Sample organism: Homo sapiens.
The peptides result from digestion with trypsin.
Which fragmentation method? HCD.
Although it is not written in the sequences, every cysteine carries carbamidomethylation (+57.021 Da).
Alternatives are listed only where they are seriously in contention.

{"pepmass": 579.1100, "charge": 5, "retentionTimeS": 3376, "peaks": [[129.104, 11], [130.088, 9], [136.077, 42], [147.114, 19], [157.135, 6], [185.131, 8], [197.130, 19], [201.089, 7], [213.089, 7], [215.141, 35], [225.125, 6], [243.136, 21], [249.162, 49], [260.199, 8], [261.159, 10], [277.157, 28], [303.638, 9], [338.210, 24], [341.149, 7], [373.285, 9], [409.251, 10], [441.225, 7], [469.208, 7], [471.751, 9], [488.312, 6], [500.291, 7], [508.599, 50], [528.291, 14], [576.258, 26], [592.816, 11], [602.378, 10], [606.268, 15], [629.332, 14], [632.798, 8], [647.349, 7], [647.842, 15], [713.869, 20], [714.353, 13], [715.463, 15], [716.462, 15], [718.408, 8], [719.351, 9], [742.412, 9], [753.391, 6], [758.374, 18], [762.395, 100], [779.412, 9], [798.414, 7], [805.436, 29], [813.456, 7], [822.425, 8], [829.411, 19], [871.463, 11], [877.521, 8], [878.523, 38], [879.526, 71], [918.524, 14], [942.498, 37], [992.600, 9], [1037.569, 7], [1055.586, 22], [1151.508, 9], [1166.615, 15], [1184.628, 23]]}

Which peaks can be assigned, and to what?
- y1-18, 129.104
- y1-17, 130.088
- y1, 147.114
- int LA-28, 157.135
- int LA, 185.131
- int AE, 201.089
- int PD, 213.089
- a2, 215.141
- b2-18, 225.125
- b2, 243.136
- y2, 260.199
- b3-18, 338.210
- int PDQ, 341.149
- y3, 373.285
- b4-18, 409.251
- int PDQQ, 469.208
- y4, 488.312
- y13^3+, 508.599
- b9^2+, 528.291
- b10^2+, 592.816
- int PDQQH, 606.268
- y11-18^2+, 647.349
- y11-17^2+, 647.842
- y12^2+, 713.869
- y6, 718.408
- int PDQQHL, 719.351
- y13-18^2+, 753.391
- y13^2+, 762.395
- y20^3+, 779.412
- y7, 805.436
- y21^3+, 822.425
- y8, 918.524
- b9-18, 1037.569
- b9, 1055.586
- b10-18, 1166.615
- b10, 1184.628

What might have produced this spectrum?
EILAETIREELAPDQQHLSTEDLIK (0.99)

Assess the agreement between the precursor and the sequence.
Theoretical m/z = 579.1058, thus error = +7.3 ppm.

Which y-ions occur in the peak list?
y1, y2, y3, y4, y6, y7, y8, y12, y13, y20 and y21.